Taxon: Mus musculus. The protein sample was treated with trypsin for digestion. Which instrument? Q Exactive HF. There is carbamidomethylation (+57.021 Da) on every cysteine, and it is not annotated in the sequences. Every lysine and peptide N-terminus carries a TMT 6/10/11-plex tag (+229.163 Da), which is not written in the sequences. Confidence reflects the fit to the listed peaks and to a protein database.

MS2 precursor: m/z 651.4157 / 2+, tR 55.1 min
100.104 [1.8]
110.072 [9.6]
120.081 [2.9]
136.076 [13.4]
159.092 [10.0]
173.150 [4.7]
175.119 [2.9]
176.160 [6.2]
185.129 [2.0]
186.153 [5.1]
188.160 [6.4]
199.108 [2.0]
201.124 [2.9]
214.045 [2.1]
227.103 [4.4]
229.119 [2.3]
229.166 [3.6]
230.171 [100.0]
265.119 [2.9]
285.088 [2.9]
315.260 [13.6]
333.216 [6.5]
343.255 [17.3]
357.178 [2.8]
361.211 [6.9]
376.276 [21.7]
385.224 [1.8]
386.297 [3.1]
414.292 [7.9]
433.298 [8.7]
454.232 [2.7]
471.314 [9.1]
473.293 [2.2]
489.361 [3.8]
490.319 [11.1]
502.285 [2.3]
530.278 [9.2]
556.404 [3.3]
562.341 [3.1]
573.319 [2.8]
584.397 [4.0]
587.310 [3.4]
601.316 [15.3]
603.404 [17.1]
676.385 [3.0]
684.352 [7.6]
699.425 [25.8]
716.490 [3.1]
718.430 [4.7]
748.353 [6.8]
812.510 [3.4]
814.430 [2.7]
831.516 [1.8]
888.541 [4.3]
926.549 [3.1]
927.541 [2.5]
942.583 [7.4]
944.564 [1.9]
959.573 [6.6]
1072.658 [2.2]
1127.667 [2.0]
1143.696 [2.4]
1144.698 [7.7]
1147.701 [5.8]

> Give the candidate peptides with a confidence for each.
1. LAGLDINK 0.99

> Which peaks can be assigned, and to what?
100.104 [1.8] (?)
110.072 [9.6] (?)
120.081 [2.9] (?)
136.076 [13.4] (?)
159.092 [10.0] (?)
173.150 [4.7] (?)
175.119 [2.9] (?)
176.160 [6.2] (?)
185.129 [2.0] (?)
186.153 [5.1] (?)
188.160 [6.4] (?)
199.108 [2.0] (?)
201.124 [2.9] (?)
214.045 [2.1] (?)
227.103 [4.4] (?)
229.119 [2.3] (?)
229.166 [3.6] (?)
230.171 [100.0] (intact tag)
265.119 [2.9] (?)
285.088 [2.9] (?)
315.260 [13.6] (a1)
333.216 [6.5] (?)
343.255 [17.3] (b1)
357.178 [2.8] (internal AGLD)
361.211 [6.9] (?)
376.276 [21.7] (y1)
385.224 [1.8] (?)
386.297 [3.1] (a2)
414.292 [7.9] (b2)
433.298 [8.7] (?)
454.232 [2.7] (?)
471.314 [9.1] (b3)
473.293 [2.2] (y2-17)
489.361 [3.8] (?)
490.319 [11.1] (y2)
502.285 [2.3] (?)
530.278 [9.2] (?)
556.404 [3.3] (a4)
562.341 [3.1] (?)
573.319 [2.8] (?)
584.397 [4.0] (b4)
587.310 [3.4] (?)
601.316 [15.3] (?)
603.404 [17.1] (y3)
676.385 [3.0] (?)
684.352 [7.6] (?)
699.425 [25.8] (b5)
716.490 [3.1] (?)
718.430 [4.7] (y4)
748.353 [6.8] (?)
812.510 [3.4] (b6)
814.430 [2.7] (?)
831.516 [1.8] (y5)
888.541 [4.3] (y6)
926.549 [3.1] (b7)
927.541 [2.5] (?)
942.583 [7.4] (?)
944.564 [1.9] (?)
959.573 [6.6] (y7)
1072.658 [2.2] (?)
1127.667 [2.0] (?)
1143.696 [2.4] (?)
1144.698 [7.7] (?)
1147.701 [5.8] (?)

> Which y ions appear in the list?
y1, y2, y3, y4, y5, y6 and y7.

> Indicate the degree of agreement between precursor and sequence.
Calculated m/z 651.4133 implies an error of +3.7 ppm.

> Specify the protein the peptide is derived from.
cAMP-dependent protein kinase inhibitor alpha (Pkia, P63248), residues 42 to 49.

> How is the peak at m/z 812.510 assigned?
The peak at m/z 812.510 is the ion b6, which here means the first 6 residues (LAGLDI), charge 1+.